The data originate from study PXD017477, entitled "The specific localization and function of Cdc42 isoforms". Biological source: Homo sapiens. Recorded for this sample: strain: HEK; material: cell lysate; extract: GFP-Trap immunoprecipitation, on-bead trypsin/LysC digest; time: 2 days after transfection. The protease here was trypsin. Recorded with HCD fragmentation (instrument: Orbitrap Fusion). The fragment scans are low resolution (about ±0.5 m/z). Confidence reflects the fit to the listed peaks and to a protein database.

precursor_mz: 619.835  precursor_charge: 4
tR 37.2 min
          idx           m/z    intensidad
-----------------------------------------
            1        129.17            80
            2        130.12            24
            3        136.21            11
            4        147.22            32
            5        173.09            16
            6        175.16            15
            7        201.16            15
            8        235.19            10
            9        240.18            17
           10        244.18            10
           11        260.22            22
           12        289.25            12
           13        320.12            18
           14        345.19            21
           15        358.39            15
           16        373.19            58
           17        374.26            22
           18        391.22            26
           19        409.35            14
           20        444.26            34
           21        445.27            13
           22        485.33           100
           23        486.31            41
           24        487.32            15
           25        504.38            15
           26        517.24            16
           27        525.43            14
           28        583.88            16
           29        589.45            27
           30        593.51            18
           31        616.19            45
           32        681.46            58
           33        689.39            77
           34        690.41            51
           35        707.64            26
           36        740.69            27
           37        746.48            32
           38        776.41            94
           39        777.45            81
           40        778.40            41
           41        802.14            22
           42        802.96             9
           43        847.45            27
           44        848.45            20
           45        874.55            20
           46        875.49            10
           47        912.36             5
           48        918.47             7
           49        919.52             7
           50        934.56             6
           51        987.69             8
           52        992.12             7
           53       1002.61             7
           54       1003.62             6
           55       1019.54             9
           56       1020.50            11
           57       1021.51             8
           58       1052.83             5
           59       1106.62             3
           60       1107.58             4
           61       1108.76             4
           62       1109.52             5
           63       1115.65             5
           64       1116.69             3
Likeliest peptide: KEVHDSESHQLALQKEILMLK
How sure: firm
Lower-ranked matches: n/a
Elemental formula: C108H182N30O34S; Theoretical neutral mass: 2475.3155 Da; Share of listed intensity explained: 35%; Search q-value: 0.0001; Protein: Serine/threonine-protein kinase MRCK beta (CDC42BPB, Q9Y5S2); Residues: 717-737; Species: Homo sapiens; Observed mass: 2475.311 Da; Stretches of unproven order: K1-E2, S6-S8, L11-A12, E16-I17
Matched peaks: 129.17: y_1-H2O+, 373.19: y_3-H2O+, 681.46: b_12++, 746.48: y_6+, 147.22: y_1+, 589.45: b_10++, 740.69: y_19+++, 391.22: y_3+, 707.64: y_18+++, 260.22: y_2+, 802.14: b_14++, 874.55: y_7+, 240.18: b_2-H2O+, 504.38: y_4+, 525.43: b_9++, 875.49: y_7+ M+1, 992.12: y_17++, 1002.61: y_8+, 934.56: y_16++, 912.36: b_8+, 1115.65: y_9+, 1116.69: y_9+ M+1